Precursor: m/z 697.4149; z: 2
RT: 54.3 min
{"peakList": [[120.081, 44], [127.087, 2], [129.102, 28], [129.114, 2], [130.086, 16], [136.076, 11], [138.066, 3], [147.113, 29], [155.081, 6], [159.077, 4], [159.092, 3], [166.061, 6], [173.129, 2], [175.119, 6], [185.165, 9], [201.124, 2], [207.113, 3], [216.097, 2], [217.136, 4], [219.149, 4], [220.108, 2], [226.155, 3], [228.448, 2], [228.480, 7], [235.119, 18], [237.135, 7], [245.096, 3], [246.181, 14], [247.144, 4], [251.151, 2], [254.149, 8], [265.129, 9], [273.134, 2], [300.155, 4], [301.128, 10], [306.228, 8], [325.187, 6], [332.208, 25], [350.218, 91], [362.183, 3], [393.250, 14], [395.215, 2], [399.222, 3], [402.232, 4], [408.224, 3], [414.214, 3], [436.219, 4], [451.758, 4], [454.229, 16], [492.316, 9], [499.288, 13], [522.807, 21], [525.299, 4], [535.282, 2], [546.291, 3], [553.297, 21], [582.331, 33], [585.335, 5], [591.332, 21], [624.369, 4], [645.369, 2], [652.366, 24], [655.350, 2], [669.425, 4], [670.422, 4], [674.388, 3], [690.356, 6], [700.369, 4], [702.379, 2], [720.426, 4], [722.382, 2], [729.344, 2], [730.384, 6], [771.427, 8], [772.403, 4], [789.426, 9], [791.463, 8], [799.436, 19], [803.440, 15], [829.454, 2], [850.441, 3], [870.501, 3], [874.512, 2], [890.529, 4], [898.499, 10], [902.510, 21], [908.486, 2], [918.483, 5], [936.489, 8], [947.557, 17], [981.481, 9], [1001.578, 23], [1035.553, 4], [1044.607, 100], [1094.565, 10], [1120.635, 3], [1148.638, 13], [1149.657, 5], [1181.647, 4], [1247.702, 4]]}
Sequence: LVHPGVAEVVFVK (0.99)
Modified residues: none
Formula: C67H108N16O16
Calculated mass: 1392.8129 Da
Precursor error: +1.7 ppm
Share of listed intensity explained: 69%
Bond coverage: 11 of 12
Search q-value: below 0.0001
Source protein: Polymerase delta-interacting protein 3 (POLDIP3, Q9BY77)
Organism: Homo sapiens
Measured neutral mass: 1392.815 Da
Assigned peaks: 147.113: y1 | 246.181: y2 | 393.250: y3 | 492.316: y4 | 720.426: y6 | 791.463: y7 | 890.529: y8 | 947.557: y9 | 1044.607: y10 | 522.807: y10(2+) | 591.332: y11(2+) | 350.218: b3 | 674.388: b7 | 803.440: b8 | 902.510: b9 | 451.758: b9(2+) | 1001.578: b10 | 1148.638: b11 | 1247.702: b12 | 624.369: b12(2+) | 129.102: y1-H2O | 130.086: y1-NH3 | 582.331: y11-H2O(2+) | 332.208: b3-H2O | 185.165: a2 | 874.512: a9 | 127.087: int(PG-CO) | 155.081: int(PG) | 219.149: int(VF-CO) | 235.119: int(HP) | 237.135: int(VH) | 247.144: int(VF) | 254.149: int(PGV) | 300.155: int(VAE) | 325.187: int(PGVA) | 399.222: int(VAEV) | 454.229: int(PGVAE) | 553.297: int(PGVAEV) | 120.081: Imm-F

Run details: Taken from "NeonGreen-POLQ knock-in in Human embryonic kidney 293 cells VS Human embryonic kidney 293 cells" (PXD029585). Sample origin: Homo sapiens. Sample conditions: strain: HEK-293T; material: nuclear extract; extract: mNeonGreen-Trap immunoprecipitation. The proteins were cleaved with trypsin. Fragment spectra were generated by HCD and measured on Orbitrap Exploris 480.